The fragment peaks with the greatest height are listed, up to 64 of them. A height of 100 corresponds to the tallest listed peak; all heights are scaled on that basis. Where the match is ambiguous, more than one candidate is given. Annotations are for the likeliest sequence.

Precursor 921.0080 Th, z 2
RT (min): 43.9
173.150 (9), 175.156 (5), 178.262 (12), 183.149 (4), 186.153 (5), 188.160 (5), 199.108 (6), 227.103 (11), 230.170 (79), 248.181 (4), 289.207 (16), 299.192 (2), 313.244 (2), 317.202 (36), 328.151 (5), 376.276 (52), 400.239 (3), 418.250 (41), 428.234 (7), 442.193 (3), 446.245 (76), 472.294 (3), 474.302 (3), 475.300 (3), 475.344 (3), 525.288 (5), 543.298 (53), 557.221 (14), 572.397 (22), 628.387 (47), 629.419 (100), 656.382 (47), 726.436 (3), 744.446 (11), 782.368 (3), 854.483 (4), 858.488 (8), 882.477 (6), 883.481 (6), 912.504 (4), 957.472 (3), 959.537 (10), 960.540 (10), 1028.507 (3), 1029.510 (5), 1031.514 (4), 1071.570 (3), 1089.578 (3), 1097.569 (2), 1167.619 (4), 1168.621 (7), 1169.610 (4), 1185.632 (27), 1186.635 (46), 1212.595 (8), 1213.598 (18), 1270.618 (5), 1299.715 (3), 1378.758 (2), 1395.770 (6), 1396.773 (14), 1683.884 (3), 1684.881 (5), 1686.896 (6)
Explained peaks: {"y1": 376.276, "y2": 475.344, "y3": 572.397, "y4": 629.419, "y5": 744.446, "y6": 858.488, "y7": 959.537, "y9": 1185.632, "y11": 1395.770, "b1": 317.202, "b2": 446.245, "b3": 543.298, "b4": 656.382, "b6": 882.477, "b8": 1097.569, "b9": 1212.595, "y5-H2O": 726.436, "y9-H2O": 1167.619, "b2-H2O": 428.234, "b3-H2O": 525.288, "a1": 289.207, "a2": 418.250, "a4": 628.387, "a6": 854.483, "int(EP-CO)": 199.108, "int(EP)": 227.103, "int(PET)": 328.151, "int(PETN)": 442.193, "int(PETND)": 557.221, "tag ion": 230.170, "b6 isotope": 883.481, "y7 isotope": 960.540}
Peptide: (tmt)-SEPIPETNDGPVK(tmt)
Estimated probability: 99%
PTMs: a TMT 6/10/11-plex tag on the N-terminus and a TMT 6/10/11-plex tag on K13 | Elemental formula: C75[13C]8H135N17[15N]2O27 | Calculated mass: 1839.9984 Da | Mass error: +1.7 ppm | Bonds covered: 11 of 12 | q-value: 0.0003 | Observed mass: 1840.001 Da | Residues whose order the peaks leave open: P5-E6

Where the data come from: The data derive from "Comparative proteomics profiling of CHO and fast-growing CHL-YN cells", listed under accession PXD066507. Sample origin: Cricetulus griseus. Recorded for this sample: tmt channels: CHO-K1-IgG cells, CHL-YN-IgG cells, lung tissue (triplicates); fraction: 23. Protein cleavage by trypsin. Recorded with HCD fragmentation (instrument: Orbitrap Fusion Lumos).